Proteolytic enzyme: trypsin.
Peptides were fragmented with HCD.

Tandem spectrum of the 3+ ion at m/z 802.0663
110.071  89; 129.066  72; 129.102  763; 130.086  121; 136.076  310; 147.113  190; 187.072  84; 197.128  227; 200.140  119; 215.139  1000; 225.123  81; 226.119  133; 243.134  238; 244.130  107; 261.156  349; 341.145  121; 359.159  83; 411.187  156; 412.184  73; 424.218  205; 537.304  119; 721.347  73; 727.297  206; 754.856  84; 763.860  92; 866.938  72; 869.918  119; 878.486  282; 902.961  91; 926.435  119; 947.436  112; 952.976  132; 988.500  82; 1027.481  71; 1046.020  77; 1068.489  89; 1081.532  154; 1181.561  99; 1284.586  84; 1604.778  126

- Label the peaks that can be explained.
  129.102 is y1-H2O | 130.086 is y1-NH3 | 136.076 is immonium Y | 147.113 is y1 | 187.072 is int(AN[Deamidated]) | 200.140 is int(AK) | 215.139 is a2 | 225.123 is b2-H2O | 243.134 is b2 | 244.130 is y2-NH3 | 261.156 is y2 | 359.159 is int(AN[Deamidated]AT) | 411.187 is b4-H2O | 424.218 is y3 | 537.304 is y4 | 727.297 is int(PEDRND) | 754.856 is b14-H2O++ | 763.860 is b14++ | 866.938 is y14++ | 878.486 is y7 | 952.976 is y16++ | 988.500 is y17++ | 1046.020 is y18++ | 1081.532 is y19++ | 1604.778 is y13

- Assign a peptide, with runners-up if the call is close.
  EIAN[Deamidated]ATAKPEDRNDPMLLYNK (very strong)